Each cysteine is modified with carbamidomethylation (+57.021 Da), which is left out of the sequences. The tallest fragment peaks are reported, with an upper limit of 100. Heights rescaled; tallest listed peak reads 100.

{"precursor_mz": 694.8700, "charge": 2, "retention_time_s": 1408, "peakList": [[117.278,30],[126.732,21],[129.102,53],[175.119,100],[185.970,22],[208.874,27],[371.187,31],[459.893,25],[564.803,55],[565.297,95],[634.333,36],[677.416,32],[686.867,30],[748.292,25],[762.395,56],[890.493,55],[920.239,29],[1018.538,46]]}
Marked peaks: 175.119: y1, 371.187: b3, 564.803: y9-H2O^2, 565.297: y9-NH3^2, 634.333: y5, 762.395: y6, 890.493: y7, 1018.538: y8
First choice: LEQQKQTVQMR (very high)
Modifications: none; Intensity explained: 62%; Backbone bonds with an ion: 5 of 10; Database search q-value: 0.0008; Source protein: Hepatocyte growth factor-regulated tyrosine kinase substrate (HGS, O14964); Species: Homo sapiens; Precursor neutral mass: 1387.725 Da; Order taken from the database: L1-Q3, T7-M10

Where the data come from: The origin of the sample is Homo sapiens. The digesting enzyme was trypsin. Source instrument: Q Exactive HF.